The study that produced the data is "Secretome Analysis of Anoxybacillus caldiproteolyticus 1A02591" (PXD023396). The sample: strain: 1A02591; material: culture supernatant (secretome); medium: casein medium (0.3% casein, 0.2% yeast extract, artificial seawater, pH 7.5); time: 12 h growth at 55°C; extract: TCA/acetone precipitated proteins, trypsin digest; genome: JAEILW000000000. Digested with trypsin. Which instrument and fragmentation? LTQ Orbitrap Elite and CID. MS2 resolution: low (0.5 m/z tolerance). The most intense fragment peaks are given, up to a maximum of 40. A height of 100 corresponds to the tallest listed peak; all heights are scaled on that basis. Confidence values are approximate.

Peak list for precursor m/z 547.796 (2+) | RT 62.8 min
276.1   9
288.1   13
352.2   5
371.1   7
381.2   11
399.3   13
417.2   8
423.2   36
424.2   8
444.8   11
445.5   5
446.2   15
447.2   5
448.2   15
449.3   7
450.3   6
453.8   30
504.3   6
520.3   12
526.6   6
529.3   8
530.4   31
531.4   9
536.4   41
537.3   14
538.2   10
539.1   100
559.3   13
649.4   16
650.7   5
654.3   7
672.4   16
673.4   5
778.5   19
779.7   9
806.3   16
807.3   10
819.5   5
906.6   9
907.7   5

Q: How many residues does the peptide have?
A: 9 residues long.

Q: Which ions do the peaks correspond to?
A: 276.1 [y2]; 423.2 [y3]; 424.2 [y3 iso1]; 446.2 [b4]; 447.2 [b4 iso1]; 453.8 [y7++]; 504.3 [y8++]; 536.4 [y4]; 537.3 [y4 iso1]; 539.1 [precursor-H2O++]; 559.3 [b5]; 649.4 [y5]; 654.3 [b6-H2O]; 672.4 [b6]; 673.4 [b6 iso1]; 778.5 [y6]; 779.7 [y6 iso1]; 819.5 [b7]; 906.6 [y7]; 907.7 [y7 iso1]

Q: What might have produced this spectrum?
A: STQEIIFTR
Confidence: 0.99

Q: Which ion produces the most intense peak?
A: mz=539.1; ion=precursor-H2O++; description=the whole peptide after loss of water

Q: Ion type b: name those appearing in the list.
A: b4, b5, b6 and b7.